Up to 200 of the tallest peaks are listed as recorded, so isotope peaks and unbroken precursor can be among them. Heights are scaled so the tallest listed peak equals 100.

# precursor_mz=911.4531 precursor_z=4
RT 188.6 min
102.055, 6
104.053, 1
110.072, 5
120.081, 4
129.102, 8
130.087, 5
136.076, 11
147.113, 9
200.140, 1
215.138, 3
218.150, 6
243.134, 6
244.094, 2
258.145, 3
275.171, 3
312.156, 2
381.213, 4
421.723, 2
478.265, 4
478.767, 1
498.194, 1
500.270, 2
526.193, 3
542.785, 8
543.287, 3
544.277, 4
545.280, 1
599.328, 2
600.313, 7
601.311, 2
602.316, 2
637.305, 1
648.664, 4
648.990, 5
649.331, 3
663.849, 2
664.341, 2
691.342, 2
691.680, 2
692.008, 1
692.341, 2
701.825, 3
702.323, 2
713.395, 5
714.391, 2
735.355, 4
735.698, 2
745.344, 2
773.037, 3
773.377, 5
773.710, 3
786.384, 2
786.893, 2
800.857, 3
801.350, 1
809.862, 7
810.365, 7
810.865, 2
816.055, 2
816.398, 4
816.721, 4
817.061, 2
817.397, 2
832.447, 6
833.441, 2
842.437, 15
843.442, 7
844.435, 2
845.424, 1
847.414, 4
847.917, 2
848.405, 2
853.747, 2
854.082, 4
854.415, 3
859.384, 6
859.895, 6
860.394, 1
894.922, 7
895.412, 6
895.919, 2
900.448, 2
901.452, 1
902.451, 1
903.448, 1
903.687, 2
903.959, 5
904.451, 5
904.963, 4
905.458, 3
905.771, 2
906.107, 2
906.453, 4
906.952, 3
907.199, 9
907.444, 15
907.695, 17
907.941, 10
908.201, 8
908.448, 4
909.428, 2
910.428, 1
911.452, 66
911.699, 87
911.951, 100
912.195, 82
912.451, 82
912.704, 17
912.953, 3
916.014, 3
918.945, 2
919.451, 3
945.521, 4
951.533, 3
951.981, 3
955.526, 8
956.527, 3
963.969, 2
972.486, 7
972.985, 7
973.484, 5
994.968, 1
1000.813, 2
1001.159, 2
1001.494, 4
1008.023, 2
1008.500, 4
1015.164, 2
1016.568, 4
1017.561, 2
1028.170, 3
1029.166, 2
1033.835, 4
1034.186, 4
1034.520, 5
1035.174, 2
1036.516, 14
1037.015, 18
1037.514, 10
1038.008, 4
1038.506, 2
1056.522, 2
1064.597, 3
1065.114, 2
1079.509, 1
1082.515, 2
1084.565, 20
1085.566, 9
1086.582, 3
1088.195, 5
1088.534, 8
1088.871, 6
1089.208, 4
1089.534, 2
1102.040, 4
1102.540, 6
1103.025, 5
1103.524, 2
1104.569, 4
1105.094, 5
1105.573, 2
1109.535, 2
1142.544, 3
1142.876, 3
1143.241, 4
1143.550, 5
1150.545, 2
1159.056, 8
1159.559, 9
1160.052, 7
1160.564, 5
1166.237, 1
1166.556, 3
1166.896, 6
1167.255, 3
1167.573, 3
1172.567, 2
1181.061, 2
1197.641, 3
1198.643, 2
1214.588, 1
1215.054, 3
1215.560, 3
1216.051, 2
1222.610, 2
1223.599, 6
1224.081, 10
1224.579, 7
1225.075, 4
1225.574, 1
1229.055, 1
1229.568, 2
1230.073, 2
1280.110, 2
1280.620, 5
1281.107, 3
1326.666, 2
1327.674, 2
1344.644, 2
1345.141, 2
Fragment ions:
147.113,y1
218.150,y2
381.213,y3
544.277,y4
1001.494,y8
847.414,y14++
903.959,y15++
972.486,y16++
648.664,y16+++
1036.516,y18++
691.342,y18+++
1102.040,y19++
1159.056,y20++
773.037,y20+++
816.055,y21+++
1280.110,y22++
853.747,y22+++
1344.644,y23++
1015.164,y26+++
600.313,b5
713.395,b6
842.437,b7
421.723,b7++
955.526,b8
478.265,b8++
1084.565,b9
542.785,b9++
1197.641,b10
599.328,b10++
663.849,b11++
786.384,b13++
918.945,b16++
1000.813,b26+++
1033.835,b27+++
1088.195,b28+++
1142.544,b29+++
1166.237,b30+++
129.102,y1-H2O
130.087,y1-NH3
200.140,y2-H2O
1327.674,y11-H2O
664.341,y11-H2O++
963.969,y16-NH3++
1150.545,y20-NH3++
1214.588,y21-H2O++
1215.054,y21-NH3++
907.199,precursor-NH3++++
911.452,precursor++++
215.138,int. LE-CO
243.134,int. LE
244.094,int. EN
102.055,Imm-E
104.053,Imm-M
110.072,Imm-H
136.076,Imm-Y
478.767,b8++ isotope
543.287,b9++ isotope
545.280,y4 isotope
601.311,b5 isotope
691.680,y18+++ isotope
692.008,y18+++ 2nd isotope
692.341,y18+++ 3rd isotope
773.377,y20+++ isotope
773.710,y20+++ 2nd isotope
843.442,b7 isotope
847.917,y14++ isotope
854.082,y22+++ isotope
854.415,y22+++ 2nd isotope
907.444,precursor-NH3++++ isotope
907.695,precursor-NH3++++ 2nd isotope
907.941,precursor-NH3++++ 3rd isotope
911.699,precursor++++ isotope
911.951,precursor++++ 2nd isotope
912.195,precursor++++ 3rd isotope
919.451,b16++ isotope
956.527,b8 isotope
972.985,y16++ isotope
973.484,y16++ 2nd isotope
1037.015,y18++ isotope
1037.514,y18++ 2nd isotope
1038.008,y18++ 3rd isotope
1085.566,b9 isotope
1088.534,b28+++ isotope
1088.871,b28+++ 2nd isotope
1089.208,b28+++ 3rd isotope
1102.540,y19++ isotope
1142.876,b29+++ isotope
1159.559,y20++ isotope
1160.052,y20++ 2nd isotope
1198.643,b10 isotope
1215.560,y21-NH3++ isotope
1216.051,y21-NH3++ 2nd isotope
1280.620,y22++ isotope
1345.141,y23++ isotope
Peptide: RSQLDLELEIENMGAHLNAYTSREQTVYYAK [99%]
Mods: none | Molecular formula: C158H248N44O53S | Mass error: +1.3 ppm | Explained intensity: 65% | Protein match: Mitochondrial-processing peptidase subunit beta (PMPCB, O75439) | Residues: 114-144

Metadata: The sample was prepared from Homo sapiens. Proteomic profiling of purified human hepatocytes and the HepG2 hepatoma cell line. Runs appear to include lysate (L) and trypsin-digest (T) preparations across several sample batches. Sample conditions: method: Q Exactive, LC-MS/MS. Proteins were subjected to digestion with trypsin. The spectra were recorded with HCD fragmentation.